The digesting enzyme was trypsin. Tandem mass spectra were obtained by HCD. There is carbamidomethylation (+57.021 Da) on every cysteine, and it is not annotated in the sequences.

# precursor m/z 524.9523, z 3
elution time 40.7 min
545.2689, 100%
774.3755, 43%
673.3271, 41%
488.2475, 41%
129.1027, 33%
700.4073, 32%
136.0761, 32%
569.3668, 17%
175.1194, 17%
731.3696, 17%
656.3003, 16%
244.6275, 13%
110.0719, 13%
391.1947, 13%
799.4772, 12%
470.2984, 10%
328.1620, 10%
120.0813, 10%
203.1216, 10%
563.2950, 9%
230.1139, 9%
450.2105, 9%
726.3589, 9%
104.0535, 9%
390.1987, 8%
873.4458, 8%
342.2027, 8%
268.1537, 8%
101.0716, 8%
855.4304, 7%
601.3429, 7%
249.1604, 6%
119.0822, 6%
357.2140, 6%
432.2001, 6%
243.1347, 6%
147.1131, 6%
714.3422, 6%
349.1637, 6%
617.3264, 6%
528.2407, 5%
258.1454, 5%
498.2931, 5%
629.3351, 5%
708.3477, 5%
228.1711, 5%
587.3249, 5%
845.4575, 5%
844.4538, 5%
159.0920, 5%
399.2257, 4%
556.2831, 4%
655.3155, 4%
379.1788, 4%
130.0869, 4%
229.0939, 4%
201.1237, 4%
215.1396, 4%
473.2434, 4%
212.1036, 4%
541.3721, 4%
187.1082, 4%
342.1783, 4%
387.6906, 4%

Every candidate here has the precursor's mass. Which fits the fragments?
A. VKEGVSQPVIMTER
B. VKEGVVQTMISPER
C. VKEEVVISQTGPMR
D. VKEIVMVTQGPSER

Option D.

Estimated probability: 99%
Peaks accounted for: imm Q at 101.0716; imm M at 104.0535; y_1 at 175.1194; int(VT) at 201.1237; int(TQ-H2O) at 212.1036; int(EI-CO) at 215.1396; b_2 at 228.1711; int(TQ) at 230.1139; int(EI) at 243.1347; y_4²⁺ at 244.6275; int(KE) at 258.1454; y_6-H2O²⁺ at 328.1620; int(EIV) at 342.2027; b_3 at 357.2140; y_7-NH3²⁺ at 379.1788; y_7²⁺ at 387.6906; y_3 at 391.1947; b_4 at 470.2984; int(EIVM) at 473.2434; y_4 at 488.2475; y_5-NH3 at 528.2407; a_5 at 541.3721; y_5 at 545.2689; b_5 at 569.3668; y_6-H2O at 655.3155; y_6-NH3 at 656.3003; y_6 at 673.3271; b_6 at 700.4073; y_7 at 774.3755; b_7 at 799.4772; y_8-H2O at 855.4304; y_8 at 873.4458